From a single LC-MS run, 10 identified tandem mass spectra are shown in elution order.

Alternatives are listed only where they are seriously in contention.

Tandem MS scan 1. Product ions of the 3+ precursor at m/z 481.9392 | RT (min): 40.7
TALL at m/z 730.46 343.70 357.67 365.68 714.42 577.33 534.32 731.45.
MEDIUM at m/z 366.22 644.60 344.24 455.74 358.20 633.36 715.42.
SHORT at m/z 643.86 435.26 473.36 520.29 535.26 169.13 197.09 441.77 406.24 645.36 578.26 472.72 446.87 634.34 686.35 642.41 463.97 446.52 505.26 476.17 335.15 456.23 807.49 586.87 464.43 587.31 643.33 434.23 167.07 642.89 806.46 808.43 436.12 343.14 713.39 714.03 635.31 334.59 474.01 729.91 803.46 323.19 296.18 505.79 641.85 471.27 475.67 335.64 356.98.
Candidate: (tmtpro)-SQGHPVVYPR
P(correct): 0.99
Mods: a TMTpro tag on the N-terminus
Cleavages seen: 7 of 9
Source protein: Citrate synthase (KY5_2891c, A0A291Q874)
Measured neutral mass: 1442.796 Da
Order taken from the database: S1-Q2, P9-R10
Peak identities: y3 +YPR = 435.26 | y4 +V = 534.32 | y5 +V = 633.36 | y6 +P = 730.46 | y6++ = 365.68 | y7++ +H = 434.23 | b2 +(tmtpro)-SQ = 520.29 | b3 +G = 577.33 | b4 +H = 714.42 | b4++ = 357.67 | b5++ +P = 406.24 | b6++ +V = 455.74 | b7++ +V = 505.26 | b8++ +Y = 586.87 | y3 13C = 436.12 | y4 13C = 535.26 | b3 13C = 578.26 | y5 13C = 634.34 | b4 13C = 715.42 | y6 13C = 731.45

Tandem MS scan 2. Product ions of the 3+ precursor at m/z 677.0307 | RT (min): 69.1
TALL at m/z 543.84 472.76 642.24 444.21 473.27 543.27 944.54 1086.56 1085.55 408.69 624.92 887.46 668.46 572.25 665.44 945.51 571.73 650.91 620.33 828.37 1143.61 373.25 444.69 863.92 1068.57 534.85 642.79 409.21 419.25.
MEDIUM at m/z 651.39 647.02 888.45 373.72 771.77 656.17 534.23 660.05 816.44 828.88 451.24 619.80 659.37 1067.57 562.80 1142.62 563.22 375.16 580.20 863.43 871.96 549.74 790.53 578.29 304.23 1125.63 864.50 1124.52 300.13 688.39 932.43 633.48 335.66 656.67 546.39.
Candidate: (tmtpro)-NPTAGAAGPGGTVWLAER
P(correct): 0.90
Mods: a TMTpro tag on the N-terminus
Cleavages seen: 11 of 17
Source protein: Glucose/Sorbosone dehydrogenase domain-containing protein (KY5_7990c, A0A291QN65)
Measured neutral mass: 2028.070 Da
Order taken from the database: P2-A4, P9-G10, T12-W14, E17-R18
Peak identities: y2 +ER = 304.23 | y3 +A = 375.16 | y10 = 1085.55 | y10++ = 543.27 | y11 +G = 1142.62 | y11++ = 572.25 | y13++ +AA = 642.79 | b1 +(tmtpro)-N = 419.25 | b4 +PTA = 688.39 | b6 +GA = 816.44 | b7 +A = 887.46 | b8 +G = 944.54 | b10++ +PG = 549.74 | b11++ +G = 578.29 | b14++ +TVW = 771.77 | b15++ +L = 828.37 | b16++ +A = 863.92 | b12-H2O++ = 619.80 | b7 13C = 888.45 | b8 13C = 945.51

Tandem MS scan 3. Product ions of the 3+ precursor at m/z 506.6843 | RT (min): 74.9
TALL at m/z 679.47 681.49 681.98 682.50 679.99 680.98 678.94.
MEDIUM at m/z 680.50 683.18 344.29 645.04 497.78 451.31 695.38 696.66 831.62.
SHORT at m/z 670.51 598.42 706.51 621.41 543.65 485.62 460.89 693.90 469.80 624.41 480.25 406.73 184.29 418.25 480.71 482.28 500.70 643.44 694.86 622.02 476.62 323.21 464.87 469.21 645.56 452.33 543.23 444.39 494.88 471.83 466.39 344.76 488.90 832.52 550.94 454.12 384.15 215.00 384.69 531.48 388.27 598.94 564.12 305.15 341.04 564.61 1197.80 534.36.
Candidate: (tmtpro)-IIRPLGLK(tmtpro)
P(correct): 0.90
Mods: a TMTpro tag on the N-terminus and a TMTpro tag on K8
Cleavages seen: 5 of 7
Source protein: D-alanyl-D-alanine carboxypeptidase (KY5_0176c, A0A291Q120)
Measured neutral mass: 1517.031 Da
Order taken from the database: P4-L5, G6-L7
Peak identities: y1 +K(tmtpro) = 451.31 | y3 +GL = 621.41 | y5 +PL = 831.62 | y7++ +IR = 550.94 | b1 +(tmtpro)-I = 418.25 | b2 +I = 531.48 | b3++ +R = 344.29 | b7++ = 534.36 | b3-NH3 = 670.51 | y1 13C = 452.33 | y5 13C = 832.52

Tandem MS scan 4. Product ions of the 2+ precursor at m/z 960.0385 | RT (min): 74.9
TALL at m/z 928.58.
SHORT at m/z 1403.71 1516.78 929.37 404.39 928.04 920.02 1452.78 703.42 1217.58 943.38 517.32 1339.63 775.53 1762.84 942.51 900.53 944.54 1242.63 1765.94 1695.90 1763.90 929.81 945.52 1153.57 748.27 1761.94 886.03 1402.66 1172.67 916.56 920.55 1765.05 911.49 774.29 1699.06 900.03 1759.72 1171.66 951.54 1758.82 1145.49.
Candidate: (tmtpro)-VLGEAGINIAGM(ox)QVAR
P(correct): 0.90
Mods: a TMTpro tag on the N-terminus and oxidation on M12
Cleavages seen: 4 of 15
Source protein: D-3-phosphoglycerate dehydrogenase (KY5_5674, A0A291QGG2)
Measured neutral mass: 1918.062 Da
Order taken from the database: G3-E4, A5-I9, A10-R16
Peak identities: b1 +(tmtpro)-V = 404.39 | b2 +L = 517.32 | b4 +GE = 703.42 | b9 = 1171.66

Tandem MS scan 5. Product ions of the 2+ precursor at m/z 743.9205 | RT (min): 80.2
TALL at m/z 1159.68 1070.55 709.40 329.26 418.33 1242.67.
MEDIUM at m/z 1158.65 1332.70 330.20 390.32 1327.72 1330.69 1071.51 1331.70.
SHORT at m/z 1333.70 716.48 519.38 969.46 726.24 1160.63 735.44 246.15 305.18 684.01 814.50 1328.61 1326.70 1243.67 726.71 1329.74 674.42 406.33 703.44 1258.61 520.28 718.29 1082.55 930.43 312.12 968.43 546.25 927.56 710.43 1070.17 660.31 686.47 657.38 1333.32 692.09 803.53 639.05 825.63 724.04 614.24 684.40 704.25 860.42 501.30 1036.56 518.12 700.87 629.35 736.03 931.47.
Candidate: (tmtpro)-TLPWQLDPGR
P(correct): 0.90
Mods: a TMTpro tag on the N-terminus
Cleavages seen: 4 of 9
Source protein: Putative integral membrane protein (KY5_3827, A0A291QBL3)
Measured neutral mass: 1485.826 Da
Order taken from the database: P3-Q5, L6-D7, P8-R10
Peak identities: y3 +PGR = 329.26 | y8 = 968.43 | b1 +(tmtpro)-T = 406.33 | b2 +L = 519.38 | b5 +PWQ = 930.43 | b7 +LD = 1158.65 | y3-NH3 = 312.12 | b2 13C = 520.28 | b5 13C = 931.47

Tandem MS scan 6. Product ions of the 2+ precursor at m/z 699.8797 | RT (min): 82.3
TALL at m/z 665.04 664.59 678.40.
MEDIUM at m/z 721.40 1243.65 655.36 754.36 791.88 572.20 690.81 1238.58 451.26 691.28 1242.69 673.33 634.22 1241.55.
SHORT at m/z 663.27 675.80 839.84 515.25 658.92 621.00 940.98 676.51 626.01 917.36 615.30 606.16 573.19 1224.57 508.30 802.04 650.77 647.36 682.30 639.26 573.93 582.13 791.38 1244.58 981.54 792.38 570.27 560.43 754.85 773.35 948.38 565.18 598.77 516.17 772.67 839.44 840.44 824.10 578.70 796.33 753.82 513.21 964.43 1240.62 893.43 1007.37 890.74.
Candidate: (tmtpro)-SLTDLFNER
P(correct): 0.90
Mods: a TMTpro tag on the N-terminus
Cleavages seen: 5 of 8
Source protein: Uncharacterized protein (KY5_4213, A0A291QBZ8)
Measured neutral mass: 1397.745 Da
Order taken from the database: L2-D4, N7-E8
Peak identities: y4 = 565.18 | y5 +L = 678.40 | y8 +LTD = 1007.37 | b4 = 721.40 | b6 +LF = 981.54 | b8 +NE = 1224.57 | prec-H2O++ = 690.81

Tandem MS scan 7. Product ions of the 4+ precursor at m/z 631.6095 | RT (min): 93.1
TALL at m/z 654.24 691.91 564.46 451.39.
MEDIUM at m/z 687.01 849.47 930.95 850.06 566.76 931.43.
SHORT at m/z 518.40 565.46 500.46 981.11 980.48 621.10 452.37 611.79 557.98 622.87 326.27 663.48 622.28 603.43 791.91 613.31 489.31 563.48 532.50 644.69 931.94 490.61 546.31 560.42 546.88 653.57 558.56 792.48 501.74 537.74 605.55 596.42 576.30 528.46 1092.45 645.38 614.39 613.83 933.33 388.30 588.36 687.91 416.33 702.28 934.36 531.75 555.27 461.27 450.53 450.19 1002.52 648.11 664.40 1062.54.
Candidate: (tmtpro)-RPDGTPAPFEPLDYVLK(tmtpro)
P(correct): 0.99
Mods: a TMTpro tag on the N-terminus and a TMTpro tag on K17
Cleavages seen: 7 of 16
Source protein: Xylose isomerase-like TIM barrel domain-containing protein (KY5_6940, A0A291QK58)
Measured neutral mass: 2522.409 Da
Order taken from the database: R1-A7, P8-E10, P11-L12
Peak identities: y1 +K(tmtpro) = 451.39 | y2 +L = 564.46 | y3 +V = 663.48 | b7++ = 500.46 | b10++ +PFE = 687.01 | b12++ +PL = 791.91 | b13++ +D = 849.47 | b14++ +Y = 930.95 | b15++ +V = 980.48 | y1 13C = 452.37 | y2 13C = 565.46 | y3 13C = 664.40

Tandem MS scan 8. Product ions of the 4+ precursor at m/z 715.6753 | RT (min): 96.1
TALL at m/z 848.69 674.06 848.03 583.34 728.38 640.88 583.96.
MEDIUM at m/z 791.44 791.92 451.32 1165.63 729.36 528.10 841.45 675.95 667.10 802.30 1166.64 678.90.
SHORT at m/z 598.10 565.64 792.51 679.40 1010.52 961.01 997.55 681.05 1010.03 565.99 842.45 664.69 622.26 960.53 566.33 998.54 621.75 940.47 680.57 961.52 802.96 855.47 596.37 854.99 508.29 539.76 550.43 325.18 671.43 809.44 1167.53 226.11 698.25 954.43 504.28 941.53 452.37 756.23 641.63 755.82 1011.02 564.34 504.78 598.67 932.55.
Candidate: (tmtpro)-IGRPGLVPVYPGALPAGVLPDLEVR
P(correct): 0.90
Mods: a TMTpro tag on the N-terminus
Cleavages seen: 7 of 24
Source protein: Iminophenyl-pyruvate dimer synthase domain-containing protein (KY5_0650, A0A291Q2D9)
Measured neutral mass: 2858.672 Da
Order taken from the database: I1-Y10, P11-G12, P15-G17, P20-R25
Peak identities: y6 = 728.38 | y7 +L = 841.45 | y8 +V = 940.47 | y11 +PAG = 1165.63 | y11++ = 583.34 | b10++ = 678.90 | b12++ +PG = 756.23 | b13++ +A = 791.44 | b14++ +L = 848.03 | b17++ +PAG = 961.01 | b18++ +V = 1010.52 | y9 or b7 = 997.55 | y6 13C = 729.36 | y7 13C = 842.45 | y8 13C = 941.53 | y11 13C = 1166.64

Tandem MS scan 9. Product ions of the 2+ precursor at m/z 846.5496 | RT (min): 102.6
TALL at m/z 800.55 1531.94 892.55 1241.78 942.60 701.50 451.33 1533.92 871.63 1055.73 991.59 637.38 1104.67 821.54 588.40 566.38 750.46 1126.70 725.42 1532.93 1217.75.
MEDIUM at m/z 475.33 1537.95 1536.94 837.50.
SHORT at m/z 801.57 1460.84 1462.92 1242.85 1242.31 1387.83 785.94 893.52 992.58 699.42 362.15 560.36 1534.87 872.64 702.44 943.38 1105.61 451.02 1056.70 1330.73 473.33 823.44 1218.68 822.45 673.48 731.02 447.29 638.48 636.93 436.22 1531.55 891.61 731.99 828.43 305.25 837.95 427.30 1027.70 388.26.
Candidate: (tmtpro)-GLLLVAALADK(tmtpro)
P(correct): 0.99
Mods: a TMTpro tag on the N-terminus and a TMTpro tag on K11
Cleavages seen: 10 of 10
Source protein: Serine phosphatase RsbU, regulator of sigma subunit (KY5_6159, A0A291QI28)
Measured neutral mass: 1691.085 Da
Order taken from the database: none
Peak identities: y1 +K(tmtpro) = 451.33 | y2 +D = 566.38 | y3 +A = 637.38 | y4 +L = 750.46 | y5 +A = 821.54 | y6 +A = 892.55 | y7 +V = 991.59 | y8 +L = 1104.67 | y9 +L = 1217.75 | y10 +L = 1330.73 | b1 +(tmtpro)-G = 362.15 | b2 +L = 475.33 | b3 +L = 588.40 | b4 +L = 701.50 | b5 +V = 800.55 | b6 +A = 871.63 | b7 +A = 942.60 | b8 +L = 1055.73 | b9 +A = 1126.70 | b10 +D = 1241.78 | a2 = 447.29 | a3 = 560.36 | a4 = 673.48 | a8 = 1027.70 | prec-H2O++ = 837.50 | y3 13C = 638.48 | b4 13C = 702.44 | b5 13C = 801.57 | y5 13C = 822.45 | b6 13C = 872.64 | y6 13C = 893.52 | y7 13C = 992.58 | b8 13C = 1056.70 | y8 13C = 1105.61 | y9 13C = 1218.68

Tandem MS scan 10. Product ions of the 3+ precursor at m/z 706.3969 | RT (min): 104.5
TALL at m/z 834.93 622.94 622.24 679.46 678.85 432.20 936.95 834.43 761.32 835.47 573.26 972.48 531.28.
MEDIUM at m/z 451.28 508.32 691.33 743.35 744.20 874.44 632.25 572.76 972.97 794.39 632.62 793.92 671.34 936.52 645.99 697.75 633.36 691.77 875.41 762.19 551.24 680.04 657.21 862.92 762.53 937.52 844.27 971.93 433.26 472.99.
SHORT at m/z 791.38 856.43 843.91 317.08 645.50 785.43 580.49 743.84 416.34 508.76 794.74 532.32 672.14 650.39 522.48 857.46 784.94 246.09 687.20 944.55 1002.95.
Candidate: (tmtpro)-TPTVAGLAEVLETVDAAR
P(correct): 0.90
Mods: a TMTpro tag on the N-terminus
Cleavages seen: 10 of 17
Source protein: Siderophore biosynthesis non-ribosomal peptide synthetase modules, Bacillibactin synthetase component F (KY5_0658c, A0A291Q2G9)
Measured neutral mass: 2116.169 Da
Order taken from the database: T1-L7, A8-E9
Peak identities: y2 +AR = 246.09 | y3 +A = 317.08 | y4 +D = 432.20 | y5 +V = 531.28 | y6 +T = 632.25 | y7 +E = 761.32 | y8 +L = 874.44 | b7 = 944.55 | b9++ +AE = 573.26 | b10++ +V = 622.24 | b11++ +L = 678.85 | b13++ +ET = 794.39 | b16++ +VDA = 936.95 | b17++ +A = 972.48 | b13-H2O++ = 784.94 | b14-H2O++ = 834.43 | y7-H2O or b12++ = 743.35 | y17++ or y8-H2O = 856.43 | y4 13C = 433.26 | y5 13C = 532.32 | y7 13C = 762.19 | y8 13C = 875.41

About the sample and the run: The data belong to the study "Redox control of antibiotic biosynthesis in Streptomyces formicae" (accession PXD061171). Derived from Streptomyces formicae. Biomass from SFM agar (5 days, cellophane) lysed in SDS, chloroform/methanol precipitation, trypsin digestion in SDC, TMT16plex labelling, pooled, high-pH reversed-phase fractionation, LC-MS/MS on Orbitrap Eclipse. The sample: material: whole-cell biomass; medium: SFM agar; time: 5 days growth. Protease: trypsin. Recorded with CID fragmentation (instrument: Orbitrap Eclipse). Fragments were measured at unit resolution, so match them within 0.5 m/z.